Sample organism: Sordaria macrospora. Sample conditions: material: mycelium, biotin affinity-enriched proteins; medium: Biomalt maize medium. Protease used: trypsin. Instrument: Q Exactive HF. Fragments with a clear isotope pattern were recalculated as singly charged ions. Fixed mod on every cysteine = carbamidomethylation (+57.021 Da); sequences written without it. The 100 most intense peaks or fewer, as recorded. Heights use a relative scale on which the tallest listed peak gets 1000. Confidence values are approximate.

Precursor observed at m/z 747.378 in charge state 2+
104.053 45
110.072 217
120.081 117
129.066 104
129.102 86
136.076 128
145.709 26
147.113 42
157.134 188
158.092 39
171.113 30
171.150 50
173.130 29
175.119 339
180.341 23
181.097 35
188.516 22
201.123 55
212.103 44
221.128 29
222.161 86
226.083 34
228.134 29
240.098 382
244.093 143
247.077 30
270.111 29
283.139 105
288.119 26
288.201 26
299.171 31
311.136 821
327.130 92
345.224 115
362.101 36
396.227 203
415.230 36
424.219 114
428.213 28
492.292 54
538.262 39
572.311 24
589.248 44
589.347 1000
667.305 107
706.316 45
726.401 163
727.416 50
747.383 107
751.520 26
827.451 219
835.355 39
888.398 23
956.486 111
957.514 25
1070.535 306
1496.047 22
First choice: [Gln->pyro-Glu]-QQAINETHPFGIR
Conf.: 99%
Modified residues: cyclisation to pyroglutamate on the N-terminus
Formula: C66H100N20O20
Monoisotopic mass: 1492.7423 Da
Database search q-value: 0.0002
Organism: Sordaria macrospora
Precursor neutral mass: 1492.741 Da
Peak labels:
589.347 y5
311.136 b3
240.098 b2
175.119 y1
1070.535 y9
827.451 y7
110.072 immonium H
396.227 a4
726.401 y6
244.093 int NE
120.081 immonium F
345.224 y3
424.219 b4
956.486 y8
747.383 parent^2+
667.305 b6
283.139 a3
492.292 y4
212.103 a2
158.092 y1-NH3
538.262 b5
226.083 int NE-H2O
299.171 int AIN
171.113 int GI
228.134 int IN
428.213 int AINE
288.201 y2
572.311 y5-NH3